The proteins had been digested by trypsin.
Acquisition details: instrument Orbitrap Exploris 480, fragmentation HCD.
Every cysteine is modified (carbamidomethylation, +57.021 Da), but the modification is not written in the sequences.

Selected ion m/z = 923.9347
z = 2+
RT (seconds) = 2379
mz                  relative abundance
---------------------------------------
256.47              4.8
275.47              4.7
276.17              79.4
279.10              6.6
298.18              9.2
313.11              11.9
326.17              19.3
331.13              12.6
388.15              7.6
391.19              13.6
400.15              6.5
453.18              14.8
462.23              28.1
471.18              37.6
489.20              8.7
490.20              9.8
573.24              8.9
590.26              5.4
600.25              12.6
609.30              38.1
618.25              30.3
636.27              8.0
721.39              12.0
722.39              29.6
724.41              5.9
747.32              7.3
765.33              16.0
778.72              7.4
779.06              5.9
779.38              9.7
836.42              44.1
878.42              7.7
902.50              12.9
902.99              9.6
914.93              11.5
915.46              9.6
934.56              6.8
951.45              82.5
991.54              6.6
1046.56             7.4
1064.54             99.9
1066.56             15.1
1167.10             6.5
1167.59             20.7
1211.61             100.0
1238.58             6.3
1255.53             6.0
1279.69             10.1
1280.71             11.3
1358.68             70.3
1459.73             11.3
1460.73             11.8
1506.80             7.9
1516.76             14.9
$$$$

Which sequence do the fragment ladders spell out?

The 2+ precursor ion, m/z 923.9347, has neutral mass 1845.855 Da.

y ions: C-terminus first, starting mass water plus a proton (19.018):
y2 276.17: +257.15 = possibly E + K, or R + T (order not shown)
y3 391.19: +115.02 = D
y4 462.23: +71.04 = A
y5 609.30: +147.07 = F
y6 722.39: +113.09 = L/I
y7 836.42: +114.03 = N
y8 951.45: +115.03 = D
y9 1064.54: +113.09 = L/I
y10 1211.61: +147.07 = F
y11 1358.68: +147.07 = F
y12 1459.73: +101.05 = T
y13 1516.76: +57.03 = G
Step from the final y ion to the whole peptide (MH+): 330.10 = an open gap

b series | from N-terminus | start H+ (1.007):
b 331.13: +330.12 = an open gap
b 388.15: +57.02 = G
b 489.20: +101.05 = T
b 636.27: +147.07 = F
b 1238.58: +602.31 = an open gap

Putting the steps together: {330.12}GTFFLDNLFAD{257.15}. This is not a full sequence. Mass does not tell L from I, so L stands for either.

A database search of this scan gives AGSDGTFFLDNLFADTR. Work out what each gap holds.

330.12 Da is AGSD, whose residues add up to 330.118.
257.15 Da is TR, whose residues add up to 257.149.
The whole peptide comes to 1845.853 Da, against 1845.855 measured.

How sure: 99%
Peak labels: {"y10": 1211.61, "y9": 1064.54, "y8": 951.45, "y2": 276.17, "y11": 1358.68, "y7": 836.42, "y5": 609.30, "b6-18": 471.18, "b7-18": 618.25, "y6": 722.39, "y4": 462.23, "b8-18": 765.33, "y13": 1516.76, "y3": 391.19, "b4": 331.13, "b4-18": 313.11, "y12 13C": 1460.73, "precursor-18^2": 914.93, "y12": 1459.73, "b6": 489.20, "b7": 636.27, "b9-18": 878.42, "b5": 388.15, "b12": 1238.58}